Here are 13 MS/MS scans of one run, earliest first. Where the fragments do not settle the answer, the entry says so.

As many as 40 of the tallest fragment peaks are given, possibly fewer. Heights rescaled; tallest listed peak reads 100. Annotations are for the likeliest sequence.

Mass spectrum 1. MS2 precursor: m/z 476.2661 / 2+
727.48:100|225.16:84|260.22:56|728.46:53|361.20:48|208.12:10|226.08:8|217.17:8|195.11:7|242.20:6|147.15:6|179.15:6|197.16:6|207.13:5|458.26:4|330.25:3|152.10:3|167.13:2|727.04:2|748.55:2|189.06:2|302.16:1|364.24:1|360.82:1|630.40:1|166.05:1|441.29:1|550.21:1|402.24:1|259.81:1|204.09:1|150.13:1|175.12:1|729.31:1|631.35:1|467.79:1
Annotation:
147.15,y1 +K
727.48,y7
225.16,b2 +SH
207.13,b2-H2O
208.12,b2-NH3
197.16,a2
728.46,y7 M+1
Match: SHPVEVVGK, firm
Elemental formula: C42H70N12O13 | Monoisotopic mass: 950.5185 Da | Mass error: -0.9 ppm | Share of listed intensity explained: 60% | Bonds covered: 2 of 8 | Protein: Acetohydroxy-acid reductoisomerase (AB1Y20_017061, A0AB34I7U5) | Residues the ladder does not order: S1-H2, P3-G8

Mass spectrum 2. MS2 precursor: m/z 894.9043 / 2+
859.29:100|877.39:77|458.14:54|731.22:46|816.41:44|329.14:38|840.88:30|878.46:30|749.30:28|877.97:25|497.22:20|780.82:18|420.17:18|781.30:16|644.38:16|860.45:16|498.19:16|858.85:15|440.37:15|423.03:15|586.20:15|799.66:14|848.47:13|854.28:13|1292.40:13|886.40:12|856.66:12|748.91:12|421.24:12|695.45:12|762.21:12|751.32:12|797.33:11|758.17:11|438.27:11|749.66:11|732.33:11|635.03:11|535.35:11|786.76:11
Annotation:
497.22,y5
758.17,y8 +SSS
859.29,y21++
816.41,b11
1292.40,b17
458.14,a7
Match: AGGSAAAGSGEAGSSSSPPAGR, tentative

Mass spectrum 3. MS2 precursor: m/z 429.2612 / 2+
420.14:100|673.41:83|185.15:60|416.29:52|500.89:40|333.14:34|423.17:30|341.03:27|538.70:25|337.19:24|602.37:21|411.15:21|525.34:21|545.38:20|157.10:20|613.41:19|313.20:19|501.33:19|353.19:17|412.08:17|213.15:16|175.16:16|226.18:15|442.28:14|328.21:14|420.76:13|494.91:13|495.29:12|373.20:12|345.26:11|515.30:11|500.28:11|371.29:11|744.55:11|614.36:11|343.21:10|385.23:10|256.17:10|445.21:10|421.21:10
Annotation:
175.16,y1 +R
345.26,y3 +AV
416.29,y4 +A
515.30,y5 +V
602.37,y6 +S
673.41,y7 +A
337.19,y7++
744.55,y8 +A
185.15,b2 +LA
256.17,b3 +A
343.21,b4 +S
442.28,b5 +V
495.29,b6-H2O
157.10,y1-H2O or a2
328.21,y3-NH3 or y7-H2O++
420.14,p-H2O++
Match: LAASVAAVR, firm
Elemental formula: C37H68N12O11 | Monoisotopic mass: 856.5131 Da | Mass error: -6.1 ppm | Share of listed intensity explained: 52% | Bonds covered: 7 of 8 | Protein: Protein unc-45 homolog B (AB1Y20_011741, A0AB34IH71) | Residues the ladder does not order: A7-V8

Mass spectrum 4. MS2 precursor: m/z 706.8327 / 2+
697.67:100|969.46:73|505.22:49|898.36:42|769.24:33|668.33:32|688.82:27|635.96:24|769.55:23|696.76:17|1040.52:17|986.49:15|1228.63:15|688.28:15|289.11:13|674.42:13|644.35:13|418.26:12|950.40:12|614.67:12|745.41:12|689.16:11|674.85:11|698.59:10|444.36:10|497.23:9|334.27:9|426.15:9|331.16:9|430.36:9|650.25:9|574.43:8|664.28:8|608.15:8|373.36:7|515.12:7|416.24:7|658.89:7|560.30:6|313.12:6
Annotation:
289.11,y3 +GGR
418.26,y4 +E
505.22,y5 +S
668.33,y6 +Y
769.24,y7 +T
898.36,y8 +E
969.46,y9 +A
1040.52,y10 +A
1228.63,y12 +ST
373.36,b4
444.36,b5 +A
515.12,b6 +A
644.35,b7 +E
745.41,b8 +T
426.15,b5-H2O
497.23,b6-H2O
416.24,a5
650.25,y13++ or y6-H2O
697.67,p-H2O++
Match: LASTAAETYSEGGR, firm
Elemental formula: C58H93N17O24 | Monoisotopic mass: 1411.6579 Da | Mass error: -5.0 ppm | Share of listed intensity explained: 64% | Bonds covered: 9 of 13 | Protein: Protein TEX261 (AB1Y20_021494, A0AB34JLP9) | Residues the ladder does not order: L1-A2, S3-T4, G12-R14

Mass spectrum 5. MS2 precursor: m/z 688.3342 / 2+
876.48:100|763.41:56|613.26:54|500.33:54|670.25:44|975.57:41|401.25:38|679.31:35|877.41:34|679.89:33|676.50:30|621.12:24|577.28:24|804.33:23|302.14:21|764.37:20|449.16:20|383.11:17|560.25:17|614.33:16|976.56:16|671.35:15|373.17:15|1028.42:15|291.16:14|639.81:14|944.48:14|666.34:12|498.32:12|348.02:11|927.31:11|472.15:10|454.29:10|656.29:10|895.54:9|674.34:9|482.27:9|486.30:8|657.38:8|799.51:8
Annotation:
291.16,y3 +SGK
449.16,y5 +TG
577.28,y6 +Q
763.41,y8 +AD
876.48,y9 +L
975.57,y10 +V
302.14,b3 +GED
401.25,b4 +V
500.33,b5 +V
613.26,b6 +L
799.51,b8 +AD
1028.42,b10 +QT
560.25,y6-NH3
674.34,y7-H2O
383.11,b4-H2O
482.27,b5-H2O
666.34,b7-H2O
373.17,a4
679.31,p-H2O++
614.33,b6 M+1
764.37,y8 M+1
877.41,y9 M+1
976.56,y10 M+1
Match: GEDVVLADQTGSGK, firm
Elemental formula: C56H94N16O24 | Monoisotopic mass: 1374.6627 Da | Mass error: -6.4 ppm | Share of listed intensity explained: 69% | Bonds covered: 8 of 13 | Protein: RNA helicase (AB1Y20_004494, A0AB34IZE0) | Residues the ladder does not order: G1-D3, A7-D8, S12-K14

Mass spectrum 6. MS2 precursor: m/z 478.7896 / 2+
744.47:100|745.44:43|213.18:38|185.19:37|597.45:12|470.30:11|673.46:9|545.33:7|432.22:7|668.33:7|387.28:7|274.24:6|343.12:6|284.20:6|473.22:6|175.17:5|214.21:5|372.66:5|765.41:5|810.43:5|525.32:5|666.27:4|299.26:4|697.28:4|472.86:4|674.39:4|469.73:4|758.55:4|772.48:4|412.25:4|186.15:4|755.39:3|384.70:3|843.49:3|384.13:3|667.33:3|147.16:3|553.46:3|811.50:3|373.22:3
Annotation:
147.16,y1 +K
432.22,y4 +DAV
545.33,y5 +I
673.46,y6 +Q
744.47,y7 +A
843.49,y8 +V
213.18,b2 +LV
284.20,b3 +A
412.25,b4 +Q
525.32,b5 +I
810.43,b8 +DAV
299.26,y3-H2O
185.19,a2
674.39,y6 M+1
745.44,y7 M+1
811.50,b8 M+1
Match: LVAQIDAVK, firm
Elemental formula: C43H77N11O13 | Monoisotopic mass: 955.5702 Da | Mass error: -5.8 ppm | Share of listed intensity explained: 70% | Bonds covered: 6 of 8 | Protein: Mitochondrial-processing peptidase subunit alpha (AB1Y20_007074, A0AB34J273) | Residues the ladder does not order: D6-V8

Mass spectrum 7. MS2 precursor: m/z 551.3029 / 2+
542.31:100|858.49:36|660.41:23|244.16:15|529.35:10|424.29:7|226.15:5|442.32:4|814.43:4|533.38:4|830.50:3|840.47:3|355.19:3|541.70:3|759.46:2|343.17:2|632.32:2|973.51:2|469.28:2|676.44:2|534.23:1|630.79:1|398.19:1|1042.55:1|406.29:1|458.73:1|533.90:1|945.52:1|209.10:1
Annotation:
244.16,y2 +PK
442.32,y4 +PT
759.46,y7 +FGL
343.17,b3 +RGE
660.41,b6 +FGL
858.49,b8 +PT
226.15,y2-H2O
424.29,y4-H2O
529.35,b5-H2O
840.47,b8-H2O
830.50,a8
542.31,p-H2O++
Match: RGEFGLPTPK, good
Elemental formula: C50H80N14O14 | Monoisotopic mass: 1100.5978 Da | Mass error: -6.0 ppm | Share of listed intensity explained: 87% | Bonds covered: 3 of 9 | Protein: Triosephosphate isomerase (AB1Y20_020169, A0AB34JWJ5) | Residues the ladder does not order: R1-E3, F4-L6, P7-T8, P9-K10

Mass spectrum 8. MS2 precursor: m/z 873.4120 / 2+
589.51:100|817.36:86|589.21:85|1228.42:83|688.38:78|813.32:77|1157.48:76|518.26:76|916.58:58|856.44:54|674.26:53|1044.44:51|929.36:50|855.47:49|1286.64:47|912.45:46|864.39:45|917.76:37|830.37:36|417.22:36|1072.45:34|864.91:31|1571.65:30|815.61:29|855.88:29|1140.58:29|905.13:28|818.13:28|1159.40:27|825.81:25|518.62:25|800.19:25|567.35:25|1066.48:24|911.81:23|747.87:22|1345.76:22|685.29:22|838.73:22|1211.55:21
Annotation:
417.22,y3 +LER
518.26,y4 +T
589.21,y5 +A
688.38,y6 +V
817.36,y7 +E
916.58,y8 +V
1044.44,y9 +Q
1286.64,y11 +NQ
830.37,b8
929.36,b9 +V
1157.48,b11 +EV
1228.42,b12 +A
1571.65,b15 +TLE
685.29,b7-NH3
813.32,b8-NH3
1140.58,b11-NH3
1211.55,b12-NH3
674.26,a7
864.39,p-H2O++
917.76,y8 M+1
Match: GGSEENQQVEVATLER, firm
Elemental formula: C70H116N22O30 | Monoisotopic mass: 1744.8228 Da | Mass error: -7.6 ppm | Share of listed intensity explained: 62% | Bonds covered: 9 of 15 | Protein: Cilia- and flagella-associated protein 43 (AB1Y20_001814, A0AB34KCT4) | Residues the ladder does not order: G1-E5, N6-Q7, L14-E15

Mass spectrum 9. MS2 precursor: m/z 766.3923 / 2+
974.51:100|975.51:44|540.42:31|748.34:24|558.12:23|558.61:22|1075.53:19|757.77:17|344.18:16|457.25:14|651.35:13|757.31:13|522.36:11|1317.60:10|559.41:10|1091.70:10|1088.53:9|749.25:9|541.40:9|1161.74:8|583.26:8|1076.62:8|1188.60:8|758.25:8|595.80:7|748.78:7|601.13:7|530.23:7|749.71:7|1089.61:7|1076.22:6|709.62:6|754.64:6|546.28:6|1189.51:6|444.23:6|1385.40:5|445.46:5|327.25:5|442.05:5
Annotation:
748.34,y7
974.51,y9 +PE
1075.53,y10 +T
1188.60,y11 +L
1317.60,y12 +E
344.18,b3 +TIE
457.25,b4 +L
558.12,b5 +T
327.25,b3-NH3
540.42,b5-H2O
530.23,a5
757.31,p-H2O++
541.40,b5-H2O M+1
975.51,y9 M+1
1189.51,y11 M+1
Match: TIELTPESSVEAQK, good
Elemental formula: C65H110N16O26 | Monoisotopic mass: 1530.7777 Da | Mass error: -5.0 ppm | Share of listed intensity explained: 61% | Bonds covered: 5 of 13 | Protein: tRNA-guanine(15) transglycosylase-like domain-containing protein (AB1Y20_012474, A0AB34IIJ3) | Residues the ladder does not order: T1-I2, P6-E7, S8-K14

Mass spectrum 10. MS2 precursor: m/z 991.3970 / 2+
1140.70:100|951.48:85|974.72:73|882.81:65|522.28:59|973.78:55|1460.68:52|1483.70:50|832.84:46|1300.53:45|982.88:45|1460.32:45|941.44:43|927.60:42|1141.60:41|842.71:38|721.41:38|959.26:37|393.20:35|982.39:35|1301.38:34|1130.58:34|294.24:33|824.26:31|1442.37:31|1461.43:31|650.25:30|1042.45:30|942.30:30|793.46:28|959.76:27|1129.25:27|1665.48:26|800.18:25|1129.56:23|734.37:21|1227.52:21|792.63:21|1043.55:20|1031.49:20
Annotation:
294.24,y2 +M(+15.99)K
393.20,y3 +V
650.25,y5 +QE
941.44,y7 +C(+57.02)M
1042.45,y8 +T
1129.25,y9 +S
1300.53,y11 +GN
1460.68,y12 +C(+57.02)
832.84,y14++ +GF
882.81,y15++ +V
721.41,b7-H2O
522.28,y4 or b5
982.39,p-H2O++
942.30,y7 M+1
1043.55,y8 M+1
1301.38,y11 M+1
Match: MSVGFC(+57.02)GNSTC(+57.02)MQEVM(+15.99)K, firm
Elemental formula: C78H128N22O28S5 | Monoisotopic mass: 1980.7872 Da | Mass error: -3.9 ppm | Share of listed intensity explained: 40% | Bonds covered: 10 of 16 | Protein: Tubulin beta chain (AB1Y20_011413, A0AB34ILT0) | Residues the ladder does not order: M1-S2, G4-F5, G7-N8, C11-M12, Q13-E14, M16-K17

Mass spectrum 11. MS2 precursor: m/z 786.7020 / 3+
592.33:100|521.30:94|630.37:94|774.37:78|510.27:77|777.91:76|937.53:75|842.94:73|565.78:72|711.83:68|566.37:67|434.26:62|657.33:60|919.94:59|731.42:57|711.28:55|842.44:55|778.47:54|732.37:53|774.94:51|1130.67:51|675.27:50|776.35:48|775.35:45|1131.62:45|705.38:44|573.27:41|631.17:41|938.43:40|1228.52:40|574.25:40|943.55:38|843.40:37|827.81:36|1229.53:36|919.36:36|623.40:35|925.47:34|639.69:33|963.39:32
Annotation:
434.26,y4
521.30,y5 +S
592.33,y6 +A
705.38,y7 +L
776.35,y8 +A
1130.67,y11 +PQE
565.78,y11++
639.69,y12++ +M(+15.99)
711.83,y14++ +GS
842.44,y16++ +VY
675.27,b7
774.37,b8 +V
937.53,b9 +Y
1228.52,b12 +GSM(+15.99)
657.33,b7-H2O
938.43,b9 M+1
1131.62,y11 M+1
1229.53,b12 M+1
Match: AGC(+57.02)SLSVVYGSM(+15.99)PQEALASATSR, good
Elemental formula: C97H160N28O36S2 | Monoisotopic mass: 2357.0991 Da | Mass error: -6.3 ppm | Share of listed intensity explained: 48% | Bonds covered: 10 of 22 | Protein: coproporphyrinogen oxidase (AB1Y20_003871, A0AB34J8I0) | Residues the ladder does not order: A1-V7, G10-S11, P13-E15, A20-R23

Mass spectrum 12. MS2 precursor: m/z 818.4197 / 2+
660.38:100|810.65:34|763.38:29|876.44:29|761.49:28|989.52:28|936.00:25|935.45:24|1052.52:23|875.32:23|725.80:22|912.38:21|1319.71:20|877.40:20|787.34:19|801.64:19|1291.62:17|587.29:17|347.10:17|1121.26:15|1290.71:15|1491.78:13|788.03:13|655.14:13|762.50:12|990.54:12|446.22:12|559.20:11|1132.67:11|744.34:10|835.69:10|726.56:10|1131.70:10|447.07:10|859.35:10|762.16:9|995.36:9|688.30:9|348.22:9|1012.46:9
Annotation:
347.10,y3 +EAK
446.22,y4 +V
744.34,y7-NH3
559.20,b6-H2O
761.49,y7 or b8
875.32,y8 or b9
Match: STVAM(+15.99)AALNPFAVEAK, good
Elemental formula: C72H118N18O23S | Monoisotopic mass: 1634.8338 Da | Mass error: -5.5 ppm | Share of listed intensity explained: 14% | Bonds covered: 2 of 15 | Protein: Large ribosomal subunit protein uL4 C-terminal domain-containing protein (AB1Y20_014226, A0AB34IED7) | Residues the ladder does not order: S1-A12, E14-K16

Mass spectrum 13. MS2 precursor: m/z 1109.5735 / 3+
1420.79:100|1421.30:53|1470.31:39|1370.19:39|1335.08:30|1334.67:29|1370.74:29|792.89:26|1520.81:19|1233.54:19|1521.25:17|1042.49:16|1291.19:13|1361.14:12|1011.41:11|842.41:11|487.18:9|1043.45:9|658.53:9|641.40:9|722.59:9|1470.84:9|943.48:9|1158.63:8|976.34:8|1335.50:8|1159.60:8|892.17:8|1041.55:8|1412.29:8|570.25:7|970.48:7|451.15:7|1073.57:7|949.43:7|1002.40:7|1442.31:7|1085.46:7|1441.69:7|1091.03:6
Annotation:
658.53,y12++
792.89,y15++ +APT
842.41,y16++ +V
892.17,y17++ +V
1091.03,y21++
1233.54,y24++ +GEV
1291.19,y25++ +D
1335.08,y26++ +S
1370.19,y27++ +A
1420.79,y28++ +T
1470.31,y29++ +V
1520.81,y30++ +T
487.18,b6
1361.14,y27-H2O++
570.25,b7-H2O
641.40,b8-H2O
Match: SAGATVTASDGEVIVEGVVAPTPGSEITKEDVLK, good
Elemental formula: C143H240N36O54 | Monoisotopic mass: 3325.7141 Da | Mass error: -4.6 ppm | Share of listed intensity explained: 55% | Bonds covered: 12 of 33 | Protein: Uncharacterized protein (AB1Y20_011260, A0AB34IPK7) | Residues the ladder does not order: S1-A4, G11-V13, I14-G17, A20-T22, P23-K34

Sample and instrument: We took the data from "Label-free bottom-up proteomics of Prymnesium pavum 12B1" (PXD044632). In terms of species, the sample is from Prymnesium parvum. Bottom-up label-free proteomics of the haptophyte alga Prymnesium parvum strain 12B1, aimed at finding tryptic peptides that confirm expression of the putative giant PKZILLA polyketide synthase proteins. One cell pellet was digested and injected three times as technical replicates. Lyophilized cells lysed in urea/SDS buffer, sonicated, reduced (DTT), alkylated (IAA), trypsin digested; nanoLC C18 (150 mm) 183-min gradient, Orbitrap Fusion positive mode, data-dependent HCD with ion-trap MS2. The sample: strain: 12B1; material: lyophilized cell pellet; extract: tryptic peptides (urea/SDS lysate). Protein cleavage by trypsin. Spectra from Orbitrap Fusion, fragmentation method CID. MS2 resolution: low (0.5 m/z tolerance).